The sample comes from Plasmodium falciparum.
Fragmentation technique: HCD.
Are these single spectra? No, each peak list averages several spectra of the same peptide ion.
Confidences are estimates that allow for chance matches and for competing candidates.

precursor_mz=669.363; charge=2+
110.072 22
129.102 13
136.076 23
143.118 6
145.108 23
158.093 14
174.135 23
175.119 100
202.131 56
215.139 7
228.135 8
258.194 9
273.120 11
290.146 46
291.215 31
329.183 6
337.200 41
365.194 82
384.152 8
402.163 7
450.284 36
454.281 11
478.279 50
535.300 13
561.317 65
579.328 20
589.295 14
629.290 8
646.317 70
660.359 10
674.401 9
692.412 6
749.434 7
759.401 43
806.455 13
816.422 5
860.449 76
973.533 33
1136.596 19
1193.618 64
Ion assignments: Imm-Y = 136.08 | whole tag = 145.11 | y1-NH3+ = 158.09 | a1+ = 174.14 | y1+ = 175.12 | b1+ = 202.13 | int LT = 215.14 | int IGG = 228.14 | y2-NH3+ = 273.12 | y2+ = 290.15 | int TIGG = 329.18 | a2+ = 337.20 | b2+ = 365.19 | y3-NH3+ = 402.16 | a3+ = 450.28 | b3+ = 478.28 | b4-H2O+ = 561.32 | b4+ = 579.33 | y5+ = 589.30 | y6-NH3+ = 629.29 | y6+ = 646.32 | parent-H2O++ = 660.36 | b5-H2O+ = 674.40 | b5+ = 692.41 | b6+ = 749.43 | y7+ = 759.40 | b7+ = 806.46 | y8+ = 860.45 | y9+ = 973.53 | y10+ = 1136.60
Top candidate: (itraq4)-GYLTIGGIEDR (confidence 0.99)
Formula: C56[13C]3H96N15[15N]O19
Theoretical neutral mass: 1336.7109 Da
Share of listed intensity explained: 83%
Backbone bonds with an ion: 9 of 10
Protein: Plasmepsin I (PMI, Q7KQM4)
Species: Plasmodium falciparum